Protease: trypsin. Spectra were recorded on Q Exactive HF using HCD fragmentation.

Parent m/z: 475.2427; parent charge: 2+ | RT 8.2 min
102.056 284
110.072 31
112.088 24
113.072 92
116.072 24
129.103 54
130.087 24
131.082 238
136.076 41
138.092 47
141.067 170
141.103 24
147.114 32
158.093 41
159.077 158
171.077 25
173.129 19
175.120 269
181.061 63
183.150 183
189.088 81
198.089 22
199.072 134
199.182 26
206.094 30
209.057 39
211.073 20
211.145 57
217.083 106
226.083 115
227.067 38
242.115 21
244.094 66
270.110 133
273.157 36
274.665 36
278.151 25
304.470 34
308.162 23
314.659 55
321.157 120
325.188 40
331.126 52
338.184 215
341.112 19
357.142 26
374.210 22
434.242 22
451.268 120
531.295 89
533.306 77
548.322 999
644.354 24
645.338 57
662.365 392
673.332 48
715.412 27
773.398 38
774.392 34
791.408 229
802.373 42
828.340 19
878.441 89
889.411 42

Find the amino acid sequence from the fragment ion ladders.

Precursor m/z 475.2427, charge 2+, neutral mass 948.471 Da.

Reading the y ions from the C-terminus, with water plus a proton (19.018) as the start:
y1 175.120: +156.102 = R
y2 338.184: +163.064 = Y
y3 451.268: +113.084 = L/I
y4 548.322: +97.054 = P
y5 662.365: +114.043 = N
y6 791.408: +129.043 = E
y7 878.441: +87.033 = S
Step from the last y ion to MH+: 71.04 = A

So the match is ASENPIYR, and its mass works out to 948.466 Da. The mass differences alone cannot distinguish L from I.

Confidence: high
Annotation: 102.056 is imm(E) | 112.088 is imm(R-17) | 131.082 is a2 | 136.076 is imm(Y) | 141.067 is b2-18 | 158.093 is y1-17 | 159.077 is b2 | 175.120 is y1 | 183.150 is PI-28 internal | 189.088 is SE-28 internal | 199.072 is SE-18 internal | 211.145 is PI internal | 217.083 is SE internal | 226.083 is EN-18 internal | 244.094 is EN internal | 270.110 is b3-18 | 274.665 is y4(2+) | 321.157 is y2-17 | 325.188 is NPI internal | 331.126 is SEN internal | 338.184 is y2 | 374.210 is PIY internal | 434.242 is y3-17 | 451.268 is y3 | 531.295 is y4-17 | 548.322 is y4 | 645.338 is y5-17 | 662.365 is y5 | 773.398 is y6-18 | 791.408 is y6 | 878.441 is y7